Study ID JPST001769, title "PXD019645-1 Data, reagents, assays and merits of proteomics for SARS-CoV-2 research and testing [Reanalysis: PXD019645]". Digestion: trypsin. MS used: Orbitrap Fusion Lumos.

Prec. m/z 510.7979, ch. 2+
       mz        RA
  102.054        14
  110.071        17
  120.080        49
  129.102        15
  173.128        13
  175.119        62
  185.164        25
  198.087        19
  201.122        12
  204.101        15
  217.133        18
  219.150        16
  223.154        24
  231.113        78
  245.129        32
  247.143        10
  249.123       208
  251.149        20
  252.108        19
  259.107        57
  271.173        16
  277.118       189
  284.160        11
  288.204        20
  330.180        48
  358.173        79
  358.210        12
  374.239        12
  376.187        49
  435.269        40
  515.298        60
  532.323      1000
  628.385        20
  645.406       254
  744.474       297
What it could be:
1. EFVLPFLR	secure
Mods: none
Chemical formula: C51H77N11O11
Monoisotopic mass: 1019.5804 Da
Precursor error: +0.8 ppm
Bonds covered: 6 of 7
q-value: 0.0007
Precursor neutral mass: 1019.581 Da
Peak annotations: 175.119 (y1), 288.204 (y2), 435.269 (y3), 532.323 (y4), 645.406 (y5), 744.474 (y6), 277.118 (b2), 376.187 (b3), 271.173 (y2-NH3), 515.298 (y4-NH3), 628.385 (y5-NH3), 259.107 (b2-H2O), 358.173 (b3-H2O), 102.054 (a1), 249.123 (a2), 217.133 (internal PF-CO), 219.150 (internal FV-CO), 245.129 (internal PF), 247.143 (internal FV), 358.210 (internal LPF), 120.080 (imm. F)